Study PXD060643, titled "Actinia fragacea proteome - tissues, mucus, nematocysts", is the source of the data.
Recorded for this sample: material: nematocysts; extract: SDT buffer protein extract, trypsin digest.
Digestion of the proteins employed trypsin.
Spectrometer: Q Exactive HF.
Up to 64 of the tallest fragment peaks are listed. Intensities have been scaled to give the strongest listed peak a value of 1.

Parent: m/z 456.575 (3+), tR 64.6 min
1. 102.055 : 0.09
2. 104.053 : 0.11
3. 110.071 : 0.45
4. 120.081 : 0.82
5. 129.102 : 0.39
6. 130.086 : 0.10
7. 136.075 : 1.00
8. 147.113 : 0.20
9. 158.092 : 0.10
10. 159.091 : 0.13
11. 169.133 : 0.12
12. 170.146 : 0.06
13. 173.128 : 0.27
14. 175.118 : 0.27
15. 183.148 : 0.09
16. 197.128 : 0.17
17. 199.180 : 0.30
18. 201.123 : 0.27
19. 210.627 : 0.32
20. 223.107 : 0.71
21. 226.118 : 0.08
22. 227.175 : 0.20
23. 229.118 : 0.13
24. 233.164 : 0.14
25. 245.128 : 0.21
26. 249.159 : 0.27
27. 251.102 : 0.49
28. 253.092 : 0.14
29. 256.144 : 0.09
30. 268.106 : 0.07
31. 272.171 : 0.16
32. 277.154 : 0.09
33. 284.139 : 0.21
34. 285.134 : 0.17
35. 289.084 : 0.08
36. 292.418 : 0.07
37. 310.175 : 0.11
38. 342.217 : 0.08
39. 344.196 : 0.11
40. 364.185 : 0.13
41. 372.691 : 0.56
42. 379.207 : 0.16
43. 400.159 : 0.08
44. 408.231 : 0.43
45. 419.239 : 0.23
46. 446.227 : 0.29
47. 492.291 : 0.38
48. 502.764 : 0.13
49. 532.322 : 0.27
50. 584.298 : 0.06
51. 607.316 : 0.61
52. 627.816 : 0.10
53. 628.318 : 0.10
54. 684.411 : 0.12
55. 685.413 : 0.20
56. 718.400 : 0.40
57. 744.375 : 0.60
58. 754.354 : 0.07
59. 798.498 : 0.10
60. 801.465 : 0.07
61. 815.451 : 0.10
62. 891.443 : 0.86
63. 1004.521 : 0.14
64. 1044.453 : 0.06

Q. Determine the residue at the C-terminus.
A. The residue is arginine (R).

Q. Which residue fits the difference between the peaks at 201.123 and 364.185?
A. Peak-to-peak difference 163.062; matches tyrosine (Y), residue mass 163.063.

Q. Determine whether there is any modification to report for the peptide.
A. No, there is none to report.

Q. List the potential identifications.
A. ISYIFHDIFGR
ID confidence: 99%

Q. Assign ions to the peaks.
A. y1 = 175.118, y3 = 379.207, y4 = 492.291, y5 = 607.316, y6 = 744.375, y6++ = 372.691, y7 = 891.443, y7++ = 446.227, y8 = 1004.521, y8++ = 502.764, y9++ = 584.298, y10++ = 627.816, b2 = 201.123, b3 = 364.185, y1-NH3 = 158.092, a2 = 173.128, internal SY-CO = 223.107, internal DI = 229.118, internal YI-CO = 249.159, internal SY = 251.102, internal HD = 253.092, internal YI = 277.154, internal FH = 285.134, internal FHD = 400.159, imm. H = 110.071, imm. F = 120.081, imm. Y = 136.075, y10++ iso1 = 628.318

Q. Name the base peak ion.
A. mz=136.075; ion=imm. Y; description=the immonium ion of tyrosine

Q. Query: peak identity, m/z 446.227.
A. You are looking at y7++ at m/z 446.227, which corresponds to the last 7 residues (FHDIFGR), charge 2+.